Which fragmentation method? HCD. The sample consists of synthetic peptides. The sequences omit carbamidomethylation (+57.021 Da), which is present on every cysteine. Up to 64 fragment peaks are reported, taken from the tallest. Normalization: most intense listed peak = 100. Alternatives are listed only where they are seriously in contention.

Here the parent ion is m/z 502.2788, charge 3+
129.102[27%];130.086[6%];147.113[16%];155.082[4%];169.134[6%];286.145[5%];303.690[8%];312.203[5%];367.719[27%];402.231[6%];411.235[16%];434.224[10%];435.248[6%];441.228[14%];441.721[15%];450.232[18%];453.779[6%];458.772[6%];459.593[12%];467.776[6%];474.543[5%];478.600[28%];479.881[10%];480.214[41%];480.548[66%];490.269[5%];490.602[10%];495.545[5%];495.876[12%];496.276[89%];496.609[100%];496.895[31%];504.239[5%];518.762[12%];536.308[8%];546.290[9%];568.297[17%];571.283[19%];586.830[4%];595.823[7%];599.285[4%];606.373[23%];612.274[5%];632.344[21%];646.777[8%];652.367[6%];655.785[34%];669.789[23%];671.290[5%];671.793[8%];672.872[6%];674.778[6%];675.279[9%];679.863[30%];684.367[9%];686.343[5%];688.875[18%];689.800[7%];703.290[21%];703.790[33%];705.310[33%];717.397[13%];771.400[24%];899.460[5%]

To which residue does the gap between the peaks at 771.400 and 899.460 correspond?
Measured gap 128.060 versus residue mass 128.059: a match to glutamine (Q).

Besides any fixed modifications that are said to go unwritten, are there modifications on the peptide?
No, nothing to report.

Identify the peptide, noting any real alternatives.
AGLKVHQSIHTGEK (secure)

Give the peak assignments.
- y1-H2O, 129.102
- y1-NH3, 130.086
- y1, 147.113
- y5 2+, 286.145
- b6 2+, 303.690
- b7 2+, 367.719
- b8-H2O 2+, 402.231
- b8 2+, 411.235
- y4, 434.224
- y8-H2O 2+, 441.228
- y8-NH3 2+, 441.721
- y8 2+, 450.232
- b9-H2O 2+, 458.772
- y12 3+, 459.593
- b9 2+, 467.776
- y13 3+, 478.600
- parent-H2O 3+, 496.276
- parent-NH3 3+, 496.609
- y9 2+, 518.762
- b10 2+, 536.308
- y10 2+, 568.297
- y5, 571.283
- b11 2+, 586.830
- b6, 606.373
- y11 2+, 632.344
- b13 2+, 679.863
- y6, 684.367
- y13 2+, 717.397
- y7, 771.400
- y8, 899.460